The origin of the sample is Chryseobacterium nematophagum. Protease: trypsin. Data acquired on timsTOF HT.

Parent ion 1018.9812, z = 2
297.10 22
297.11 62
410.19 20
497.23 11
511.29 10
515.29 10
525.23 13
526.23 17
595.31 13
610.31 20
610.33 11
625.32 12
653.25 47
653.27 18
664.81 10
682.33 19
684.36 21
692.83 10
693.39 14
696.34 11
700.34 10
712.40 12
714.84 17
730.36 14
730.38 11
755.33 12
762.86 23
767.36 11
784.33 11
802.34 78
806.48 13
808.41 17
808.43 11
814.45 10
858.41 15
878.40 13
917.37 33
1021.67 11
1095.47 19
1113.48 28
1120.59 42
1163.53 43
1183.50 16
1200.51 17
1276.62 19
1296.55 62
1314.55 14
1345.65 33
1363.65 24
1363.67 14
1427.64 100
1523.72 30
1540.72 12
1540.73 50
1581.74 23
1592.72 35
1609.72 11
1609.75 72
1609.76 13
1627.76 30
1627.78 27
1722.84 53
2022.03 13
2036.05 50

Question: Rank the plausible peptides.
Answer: TYPYNYDPVSNILSIYN[Deamidated] (confidence 99%)

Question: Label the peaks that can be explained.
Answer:
297.11,y2
410.19,y3
497.23,y4
610.31,y5
1120.59,y10
525.23,b4
802.34,b6
917.37,b7
1113.48,b9
1200.51,b10
1314.55,b11
1427.64,b12
1540.73,b13
1627.76,b14
784.33,b6-H2O
1095.47,b9-H2O
1183.50,b10-NH3
1296.55,b11-H2O
1523.72,b13-NH3
1609.75,b14-H2O
1722.84,b15-H2O
511.29,int PVSNI
653.25,int PYNYD

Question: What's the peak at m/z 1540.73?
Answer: The peak at m/z 1540.73 is b13: the first 13 residues (TYPYNYDPVSNIL), charge 1+.

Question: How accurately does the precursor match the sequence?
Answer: Taking 1018.9780 as the calculated m/z, the error equals +3.1 ppm.